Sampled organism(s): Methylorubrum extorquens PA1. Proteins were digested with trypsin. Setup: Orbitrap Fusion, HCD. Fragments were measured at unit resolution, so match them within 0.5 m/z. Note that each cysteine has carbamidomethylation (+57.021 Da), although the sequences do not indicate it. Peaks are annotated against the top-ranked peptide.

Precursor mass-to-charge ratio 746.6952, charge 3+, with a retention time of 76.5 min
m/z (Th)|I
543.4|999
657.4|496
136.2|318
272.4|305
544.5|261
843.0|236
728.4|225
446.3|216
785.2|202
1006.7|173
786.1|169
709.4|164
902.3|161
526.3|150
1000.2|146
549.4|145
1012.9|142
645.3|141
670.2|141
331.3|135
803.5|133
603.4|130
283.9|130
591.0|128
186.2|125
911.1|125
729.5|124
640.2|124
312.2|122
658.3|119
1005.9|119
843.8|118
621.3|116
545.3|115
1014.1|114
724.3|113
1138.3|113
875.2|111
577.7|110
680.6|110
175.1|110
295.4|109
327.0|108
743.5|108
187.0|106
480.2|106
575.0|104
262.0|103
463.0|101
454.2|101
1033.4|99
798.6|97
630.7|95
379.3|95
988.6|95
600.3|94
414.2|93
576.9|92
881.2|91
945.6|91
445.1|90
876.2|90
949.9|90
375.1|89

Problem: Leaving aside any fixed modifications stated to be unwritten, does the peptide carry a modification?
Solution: No, none to report.

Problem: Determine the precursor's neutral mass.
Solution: Taking the proton mass 1.00728 off the m/z and then multiplying by 3 gives 2237.064 Da.

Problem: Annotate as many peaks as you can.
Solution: 136.2 Y immonium | 175.1 y1 | 272.4 y5²⁺ or b6²⁺ | 375.1 y3 | 446.3 y4 | 454.2 b5-H2O | 543.4 y5 | 544.5 y5 13C | 657.4 y6 | 658.3 y6 13C | 728.4 y7 | 729.5 y7 13C | 803.5 b8

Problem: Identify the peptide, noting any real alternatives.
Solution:
#1 IGDGEAFLVDESYNANPASIR - 0.99

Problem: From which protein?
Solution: UDP-N-acetylmuramoyl-tripeptide--D-alanyl-D-alanine ligase (murF, A0AAX3WEB3), residues 338 to 358.

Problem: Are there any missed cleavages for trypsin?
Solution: It has none.

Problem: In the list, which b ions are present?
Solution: b8.